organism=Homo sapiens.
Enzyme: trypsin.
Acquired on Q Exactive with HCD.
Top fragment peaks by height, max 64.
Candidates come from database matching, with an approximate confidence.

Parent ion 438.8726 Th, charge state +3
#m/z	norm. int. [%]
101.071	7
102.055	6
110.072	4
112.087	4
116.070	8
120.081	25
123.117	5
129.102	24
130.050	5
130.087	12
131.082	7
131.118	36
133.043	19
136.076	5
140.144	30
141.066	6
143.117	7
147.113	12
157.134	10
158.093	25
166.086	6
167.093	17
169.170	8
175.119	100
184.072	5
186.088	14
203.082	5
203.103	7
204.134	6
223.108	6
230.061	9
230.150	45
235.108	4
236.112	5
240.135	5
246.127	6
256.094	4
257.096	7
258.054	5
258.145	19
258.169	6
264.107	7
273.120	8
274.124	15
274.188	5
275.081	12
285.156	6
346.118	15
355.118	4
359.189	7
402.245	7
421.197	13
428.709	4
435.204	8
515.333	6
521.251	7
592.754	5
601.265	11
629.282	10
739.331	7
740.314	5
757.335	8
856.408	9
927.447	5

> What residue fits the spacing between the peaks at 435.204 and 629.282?
The step is 194.078; histidine (H) with carbamidomethylation has residue mass 194.080 and matches it.

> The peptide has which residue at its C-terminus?
The residue is lysine (K).

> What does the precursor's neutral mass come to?
The calculation (m/z − 1.00728) × 3 returns 1313.596 Da.

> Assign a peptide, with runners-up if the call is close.
LC[+57.0215]NAVQH[+57.0215]C[+57.0215]QK (90%)

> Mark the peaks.
101.071 (immonium Q) | 110.072 (immonium H) | 129.102 (y1-18) | 130.087 (y1-17) | 133.043 (immonium C(cam)) | 147.113 (y1) | 246.127 (a2) | 258.145 (y2-17) | 274.124 (b2) | 428.709 (y6(2+)) | 435.204 (y3) | 521.251 (y8(2+)) | 592.754 (y9-17(2+)) | 601.265 (y9(2+)) | 629.282 (y4) | 740.314 (y5-17) | 757.335 (y5) | 856.408 (y6) | 927.447 (y7)

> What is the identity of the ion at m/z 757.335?
The signal at m/z 757.335 is annotated y5: the last 5 residues (QHCQK), charge 1+.